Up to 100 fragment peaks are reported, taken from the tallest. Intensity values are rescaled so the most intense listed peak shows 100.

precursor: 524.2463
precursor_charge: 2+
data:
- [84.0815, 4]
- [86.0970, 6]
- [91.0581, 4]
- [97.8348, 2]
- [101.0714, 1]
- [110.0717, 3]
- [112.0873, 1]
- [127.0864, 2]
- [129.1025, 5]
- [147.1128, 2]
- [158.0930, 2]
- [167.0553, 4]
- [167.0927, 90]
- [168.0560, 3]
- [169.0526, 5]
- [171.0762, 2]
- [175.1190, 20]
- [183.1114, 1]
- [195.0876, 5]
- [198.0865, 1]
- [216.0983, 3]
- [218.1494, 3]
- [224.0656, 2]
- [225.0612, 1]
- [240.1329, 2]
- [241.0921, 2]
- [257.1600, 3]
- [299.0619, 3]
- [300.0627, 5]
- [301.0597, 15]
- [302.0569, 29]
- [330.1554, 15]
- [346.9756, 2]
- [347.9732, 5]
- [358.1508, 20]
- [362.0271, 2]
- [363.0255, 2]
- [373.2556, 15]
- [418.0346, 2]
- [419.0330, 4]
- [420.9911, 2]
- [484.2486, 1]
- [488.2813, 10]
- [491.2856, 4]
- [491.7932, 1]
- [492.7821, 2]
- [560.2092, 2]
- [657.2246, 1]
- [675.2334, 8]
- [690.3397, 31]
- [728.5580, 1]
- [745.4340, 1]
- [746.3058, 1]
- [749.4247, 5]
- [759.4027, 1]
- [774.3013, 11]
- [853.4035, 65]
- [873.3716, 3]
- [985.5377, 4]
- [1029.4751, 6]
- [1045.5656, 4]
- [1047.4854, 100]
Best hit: H[Carbamidomethyl]YSDDVVR (confidence 0.65); else [Carbamidomethyl]-HYSDDVVR (confidence 0.20)
Precursor neutral mass: 1046.478 Da
Identified fragments, taking the likeliest candidate: 110.0717: H immonium; 112.0873: R-NH3 immonium; 158.0930: y1-NH3; 167.0927: a1; 175.1190: y1; 257.1600: y2-NH3; 330.1554: a2; 358.1508: b2; 373.2556: y3; 488.2813: y4; 560.2092: b4; 657.2246: b5-H2O; 675.2334: b5; 690.3397: y6; 746.3058: a6; 774.3013: b6; 853.4035: y7; 873.3716: b7; 1047.4854: parent

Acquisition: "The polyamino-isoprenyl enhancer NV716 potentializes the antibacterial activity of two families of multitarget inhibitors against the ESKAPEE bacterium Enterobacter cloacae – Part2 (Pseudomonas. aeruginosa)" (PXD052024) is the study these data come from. Species sampled: Pseudomonas aeruginosa BWHPSA046. The sample: strain: PAO1; material: total cell lysate; extract: streptavidin enrichment of desthiobiotin-clicked proteins. The digest was prepared with trypsin. Mass spectrometer used: Q Exactive Plus. Note that fragments of known charge are reported as if singly charged.